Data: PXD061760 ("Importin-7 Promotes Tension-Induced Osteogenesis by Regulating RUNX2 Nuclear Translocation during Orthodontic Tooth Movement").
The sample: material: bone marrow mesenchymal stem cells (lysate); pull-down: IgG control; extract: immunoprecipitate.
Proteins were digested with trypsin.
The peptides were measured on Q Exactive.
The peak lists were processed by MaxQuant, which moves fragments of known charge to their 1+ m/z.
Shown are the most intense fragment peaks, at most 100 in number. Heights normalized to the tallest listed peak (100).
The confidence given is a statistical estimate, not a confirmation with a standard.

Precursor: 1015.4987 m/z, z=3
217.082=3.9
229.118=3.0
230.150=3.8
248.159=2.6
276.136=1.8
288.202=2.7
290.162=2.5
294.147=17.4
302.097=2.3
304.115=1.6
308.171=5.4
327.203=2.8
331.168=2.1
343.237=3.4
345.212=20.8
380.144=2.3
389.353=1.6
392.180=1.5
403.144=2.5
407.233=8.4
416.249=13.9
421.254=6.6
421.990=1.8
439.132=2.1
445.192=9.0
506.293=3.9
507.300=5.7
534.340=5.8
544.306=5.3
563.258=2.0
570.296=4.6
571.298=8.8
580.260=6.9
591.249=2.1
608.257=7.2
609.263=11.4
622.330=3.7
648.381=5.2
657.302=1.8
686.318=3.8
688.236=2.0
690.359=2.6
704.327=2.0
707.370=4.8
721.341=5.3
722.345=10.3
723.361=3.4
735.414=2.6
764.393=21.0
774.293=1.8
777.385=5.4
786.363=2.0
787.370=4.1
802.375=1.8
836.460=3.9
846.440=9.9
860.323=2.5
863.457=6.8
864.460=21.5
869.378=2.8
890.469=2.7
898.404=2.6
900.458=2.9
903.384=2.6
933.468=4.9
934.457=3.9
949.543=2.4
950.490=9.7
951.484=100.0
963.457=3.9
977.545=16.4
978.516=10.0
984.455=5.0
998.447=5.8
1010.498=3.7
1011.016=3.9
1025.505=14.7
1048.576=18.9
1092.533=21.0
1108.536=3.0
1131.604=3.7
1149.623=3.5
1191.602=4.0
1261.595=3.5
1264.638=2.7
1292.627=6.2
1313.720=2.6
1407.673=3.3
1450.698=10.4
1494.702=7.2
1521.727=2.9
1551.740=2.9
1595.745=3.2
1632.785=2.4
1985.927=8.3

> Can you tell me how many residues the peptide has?
Its length is 29 residues.

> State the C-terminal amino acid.
Lysine (K)

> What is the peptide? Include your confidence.
HGIILNSEIATNGETSDTVNDVGYQAPTK, probability 99%

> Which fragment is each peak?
{"248.159": "y2", "345.212": "y3", "416.249": "y4", "544.306": "y5", "707.370": "y6", "764.393": "y7", "863.457": "y8", "1092.533": "y10", "1191.602": "y11", "1407.673": "y13", "1494.702": "y14", "1595.745": "y15", "308.171": "b3", "421.254": "b4", "534.340": "b5", "648.381": "b6", "735.414": "b7", "864.460": "b8", "977.545": "b9", "1048.576": "b10", "1149.623": "b11", "230.150": "y2-H2O", "327.203": "y3-H2O", "290.162": "b3-H2O", "846.440": "b8-H2O", "1131.604": "b11-H2O", "836.460": "a8", "949.543": "a9", "304.115": "int. TSD"}

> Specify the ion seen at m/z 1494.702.
Identity of m/z 1494.702: y14 - the last 14 residues (SDTVNDVGYQAPTK), charge 1+.

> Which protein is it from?
Leucine-rich repeat flightless-interacting protein 1 (Lrrfip1, Q66HF9), residues 195 to 223 (other genes whose proteins hold it: 1).

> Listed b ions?
b3, b4, b5, b6, b7, b8, b9, b10 and b11.